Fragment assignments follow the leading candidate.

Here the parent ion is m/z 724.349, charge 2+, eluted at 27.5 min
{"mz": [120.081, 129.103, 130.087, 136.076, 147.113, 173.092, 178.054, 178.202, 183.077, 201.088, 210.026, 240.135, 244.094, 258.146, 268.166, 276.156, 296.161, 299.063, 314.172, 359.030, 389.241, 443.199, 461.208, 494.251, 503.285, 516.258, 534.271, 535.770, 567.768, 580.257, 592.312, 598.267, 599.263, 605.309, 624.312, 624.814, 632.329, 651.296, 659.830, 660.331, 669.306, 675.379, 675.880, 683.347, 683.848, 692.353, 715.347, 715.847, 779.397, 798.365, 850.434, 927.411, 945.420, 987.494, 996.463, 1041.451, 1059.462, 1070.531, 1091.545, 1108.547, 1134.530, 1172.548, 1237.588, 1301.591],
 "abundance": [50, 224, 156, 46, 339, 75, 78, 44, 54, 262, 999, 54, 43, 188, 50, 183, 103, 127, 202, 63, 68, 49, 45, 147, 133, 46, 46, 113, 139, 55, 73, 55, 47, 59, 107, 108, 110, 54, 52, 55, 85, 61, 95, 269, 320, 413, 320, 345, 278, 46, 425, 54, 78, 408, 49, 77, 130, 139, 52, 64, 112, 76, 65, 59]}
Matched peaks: 120.081 imm F; 129.103 y1-H2O; 130.087 y1-NH3; 147.113 y1; 173.092 a2; 183.077 b2-H2O; 201.088 b2; 244.094 EN internal; 258.146 y2-H2O; 276.156 y2; 296.161 b3-H2O; 314.172 b3; 389.241 y3; 443.199 b4-H2O; 461.208 b4; 494.251 y8^2; 503.285 y4; 534.271 b5-CH4SO; 535.770 y9-CH4SO^2; 567.768 y9^2; 580.257 b5-H2O; 592.312 y10-CH4SO^2; 598.267 b5; 605.309 b6-CH4SO; 624.312 y10^2; 624.814 y10^2 iso1; 632.329 y5; 651.296 b11^2; 659.830 y11^2; 660.331 y11^2 iso1; 669.306 b6; 692.353 prec-CH4SO^2; 715.347 prec-H2O^2; 715.847 prec-H2O^2 iso1; 779.397 y6; 798.365 b7-H2O; 850.434 y7; 927.411 b8-H2O; 945.420 b8; 987.494 y8; 1041.451 b9-H2O; 1059.462 b9; 1070.531 y9-CH4SO; 1108.547 b10-CH4SO; 1134.530 y9; 1172.548 b10; 1237.588 b11-CH4SO; 1301.591 b11
Interpretation: EAIM(ox)HAFENLEK
Confidence: almost certain
Close rivals: none
Share of listed intensity explained: 73%
Backbone bonds with an ion: 11 of 11
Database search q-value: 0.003
Protein: Histone-lysine N-methyltransferase SETD5 (SETD5, Q9C0A6)
Protein positions: 516-527

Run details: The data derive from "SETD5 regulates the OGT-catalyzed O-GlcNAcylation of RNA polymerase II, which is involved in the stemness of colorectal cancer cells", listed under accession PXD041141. Species of origin: Homo sapiens. Experimental condition: material: cells; genotype: overexpression of Flag-tagged SETD5 and OGT; treatment: Thiamet-G (OGA inhibitor); extract: anti-FLAG immunoprecipitation, SETD5 gel band in-gel tryptic digest. The proteins underwent trypsin digestion. Instrument = Orbitrap Fusion Lumos; fragmentation = HCD.